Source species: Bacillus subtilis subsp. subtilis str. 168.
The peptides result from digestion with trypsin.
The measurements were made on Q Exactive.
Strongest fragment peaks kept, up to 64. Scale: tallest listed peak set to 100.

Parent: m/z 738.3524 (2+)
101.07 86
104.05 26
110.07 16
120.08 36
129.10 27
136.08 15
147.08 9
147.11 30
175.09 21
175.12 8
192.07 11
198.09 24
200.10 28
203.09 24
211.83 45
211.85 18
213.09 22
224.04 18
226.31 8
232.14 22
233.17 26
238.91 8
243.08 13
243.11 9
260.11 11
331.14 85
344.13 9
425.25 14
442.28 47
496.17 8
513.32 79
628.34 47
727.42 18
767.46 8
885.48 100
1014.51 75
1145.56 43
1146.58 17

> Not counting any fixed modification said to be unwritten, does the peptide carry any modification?
No, there is none to report.

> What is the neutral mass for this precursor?
Multiplying (m/z − 1.00728) by 2 gives a neutral mass of 1474.690 Da.

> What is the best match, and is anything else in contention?
MAQMEGTVDAPIGR
How sure: 99%

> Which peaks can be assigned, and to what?
885.48 is y9; 101.07 is imm. Q; 331.14 is b3; 513.32 is y5; 1014.51 is y10; 442.28 is y4; 628.34 is y6; 1145.56 is y11; 200.10 is AQ internal; 104.05 is imm. M; 203.09 is b2; 232.14 is y2; 175.09 is a2; 727.42 is y7; 425.25 is y4-NH3; 260.11 is QM internal; 175.12 is y1

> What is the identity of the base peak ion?
The identity of the m/z 885.48 peak is y9: the last 9 residues (GTVDAPIGR), charge 1+.

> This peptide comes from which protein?
Uncharacterized RNA pseudouridine synthase YjbO (yjbO, O31613), residues 161 to 174; the same sequence is also encoded elsewhere (other genes: 1).

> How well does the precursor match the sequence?
Against the calculated m/z of 738.3527, the error is -0.4 ppm.

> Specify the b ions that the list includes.
b2 and b3.